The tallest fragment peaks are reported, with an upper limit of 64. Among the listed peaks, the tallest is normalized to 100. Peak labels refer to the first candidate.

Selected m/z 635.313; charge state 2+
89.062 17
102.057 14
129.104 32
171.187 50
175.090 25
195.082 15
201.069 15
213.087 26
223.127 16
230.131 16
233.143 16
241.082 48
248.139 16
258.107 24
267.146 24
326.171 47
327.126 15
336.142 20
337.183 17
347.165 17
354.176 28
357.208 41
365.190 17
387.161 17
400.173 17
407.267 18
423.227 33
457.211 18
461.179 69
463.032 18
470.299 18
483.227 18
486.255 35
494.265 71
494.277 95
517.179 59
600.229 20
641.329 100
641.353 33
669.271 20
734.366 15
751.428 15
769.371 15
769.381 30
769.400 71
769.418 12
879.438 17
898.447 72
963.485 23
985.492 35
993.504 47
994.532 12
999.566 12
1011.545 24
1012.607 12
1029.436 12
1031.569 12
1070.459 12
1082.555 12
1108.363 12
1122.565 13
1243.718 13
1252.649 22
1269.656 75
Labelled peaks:
  423.227 y3 +RTF
  494.277 y4 +A
  641.329 y5 +F
  769.400 y6 +Q
  898.447 y7 +E
  1011.545 y8 +L
  993.504 y8-H2O
  1122.565 y9-H2O
  241.082 b2-H2O
  985.492 b8-H2O
Interpretation: EELEQFARTF
Est. probability: 0.99
Not ruled out: -
Modifications: none
Molecular formula: C57H84N14O19
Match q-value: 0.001
Protein's organism: Homo sapiens

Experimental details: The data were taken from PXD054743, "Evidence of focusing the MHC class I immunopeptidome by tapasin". The sample derives from Homo sapiens. No enzymatic digestion preceded the measurement of these peptides. Which instrument? TripleTOF 5600.